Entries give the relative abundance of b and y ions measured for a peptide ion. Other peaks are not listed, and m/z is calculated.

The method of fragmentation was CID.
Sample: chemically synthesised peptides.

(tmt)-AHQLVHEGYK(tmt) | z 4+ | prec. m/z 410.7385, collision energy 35
pk 219.637 250 b2++
pk 270.173 360 y2++
pk 283.666 430 b3++
pk 298.684 20 y3++
pk 301.207 160 b1
pk 305.850 200 b6+++
pk 340.208 280 b4++
pk 348.864 450 b7+++
pk 363.205 40 y4++
pk 367.872 810 b8+++
pk 376.276 1000 y1
pk 389.742 240 b5++
pk 422.226 110 b9+++
pk 431.735 150 y5++
pk 438.266 600 b2
pk 447.249 20 y9+++
pk 458.272 890 b6++
pk 481.269 300 y6++
pk 522.793 60 b7++
pk 537.811 270 y7++
pk 539.339 410 y2
pk 551.304 230 b8++
pk 566.325 30 b3
pk 596.361 450 y3
pk 601.840 200 y8++
pk 679.409 40 b4
pk 725.403 90 y4
pk 778.477 220 b5
pk 862.462 10 y5

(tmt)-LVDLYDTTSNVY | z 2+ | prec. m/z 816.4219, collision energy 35
pk 670.434 500 b4
pk 799.347 250 y7
pk 833.497 1000 b5
pk 948.524 500 b6
pk 1049.572 750 b7
pk 1150.619 750 b8
pk 1237.651 500 b9
pk 1351.694 500 b10

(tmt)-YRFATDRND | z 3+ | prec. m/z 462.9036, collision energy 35
pk 248.088 91 y2
pk 275.171 309 b2++
pk 310.635 36 y5++
pk 346.154 36 y6++
pk 348.705 73 b3++
pk 384.224 200 b4++
pk 393.234 145 b1
pk 404.189 400 y3
pk 434.748 200 b5++
pk 492.261 1000 b6++
pk 497.739 18 y8++
pk 519.216 109 y4
pk 549.335 127 b2
pk 570.312 109 b7++
pk 620.263 327 y5
pk 691.301 109 y6
pk 767.440 55 b4
pk 838.369 91 y7

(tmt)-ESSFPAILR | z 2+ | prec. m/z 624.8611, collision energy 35
pk 175.119 30 y1
pk 288.203 40 y2
pk 358.726 40 y6++
pk 359.213 280 b1
pk 401.287 40 y3
pk 446.245 140 b2
pk 472.324 30 y4
pk 533.277 210 b3
pk 569.377 320 y5
pk 680.345 830 b4
pk 716.445 180 y6
pk 777.398 40 b5
pk 803.477 270 y7
pk 848.435 1000 b6
pk 890.509 860 y8
pk 961.519 870 b7
pk 1074.603 550 b8

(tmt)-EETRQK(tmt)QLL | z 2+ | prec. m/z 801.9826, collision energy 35
pk 359.213 140 b1
pk 488.255 40 b2
pk 507.835 20 y6++
pk 558.359 170 y7++
pk 615.864 70 b6++
pk 622.880 110 y8++
pk 679.893 250 b7++
pk 730.502 40 y4
pk 736.435 1000 b8++
pk 745.404 330 b4
pk 858.561 40 y5
pk 1115.710 40 y7
pk 1244.752 20 y8

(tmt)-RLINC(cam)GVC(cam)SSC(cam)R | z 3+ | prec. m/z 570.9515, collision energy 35
pk 175.119 60 y1
pk 193.639 30 b1++
pk 250.181 20 b2++
pk 306.723 10 b3++
pk 335.150 60 y2
pk 363.745 50 b4++
pk 384.660 20 y6++
pk 386.271 40 b1
pk 413.171 10 y7++
pk 422.182 60 y3
pk 443.760 80 b5++
pk 472.271 210 b6++
pk 493.186 70 y8++
pk 499.355 50 b2
pk 509.214 230 y4
pk 521.805 180 b7++
pk 550.208 1000 y9++
pk 601.820 120 b8++
pk 606.750 10 y10++
pk 612.439 40 b3
pk 645.336 150 b9++
pk 663.292 30 y11++
pk 669.244 480 y5
pk 688.852 90 b10++
pk 726.482 60 b4
pk 768.313 220 y6
pk 825.334 120 y7
pk 886.513 20 b5
pk 943.534 40 b6
pk 985.365 50 y8
pk 1042.603 30 b7
pk 1099.408 10 y9